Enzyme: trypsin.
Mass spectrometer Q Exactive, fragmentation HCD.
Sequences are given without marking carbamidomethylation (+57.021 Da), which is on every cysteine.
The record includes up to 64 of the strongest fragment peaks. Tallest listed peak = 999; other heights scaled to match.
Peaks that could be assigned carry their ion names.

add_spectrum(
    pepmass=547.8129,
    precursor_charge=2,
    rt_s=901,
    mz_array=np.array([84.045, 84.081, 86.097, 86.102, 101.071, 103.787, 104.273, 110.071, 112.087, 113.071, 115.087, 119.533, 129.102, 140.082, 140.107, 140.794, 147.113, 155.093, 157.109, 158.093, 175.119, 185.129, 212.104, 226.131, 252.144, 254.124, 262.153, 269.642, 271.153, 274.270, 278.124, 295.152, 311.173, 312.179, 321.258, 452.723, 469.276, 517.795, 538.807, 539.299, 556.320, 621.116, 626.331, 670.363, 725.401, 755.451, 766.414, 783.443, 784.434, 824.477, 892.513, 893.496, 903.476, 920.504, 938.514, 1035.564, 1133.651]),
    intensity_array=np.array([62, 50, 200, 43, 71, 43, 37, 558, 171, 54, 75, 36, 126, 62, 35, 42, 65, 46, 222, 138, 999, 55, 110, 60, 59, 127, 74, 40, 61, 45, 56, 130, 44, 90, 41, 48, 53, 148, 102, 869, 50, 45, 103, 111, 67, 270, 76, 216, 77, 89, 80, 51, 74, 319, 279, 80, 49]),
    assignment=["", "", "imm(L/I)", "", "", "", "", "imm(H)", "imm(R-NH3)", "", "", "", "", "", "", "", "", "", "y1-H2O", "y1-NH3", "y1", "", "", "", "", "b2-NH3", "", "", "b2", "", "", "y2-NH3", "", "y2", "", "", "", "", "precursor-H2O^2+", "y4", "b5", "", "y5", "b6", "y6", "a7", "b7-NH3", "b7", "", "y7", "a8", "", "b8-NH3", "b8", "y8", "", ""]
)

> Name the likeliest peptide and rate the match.
RNVVSNIHR 99%

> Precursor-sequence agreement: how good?
Theory gives m/z 547.8125; the error is then +0.7 ppm.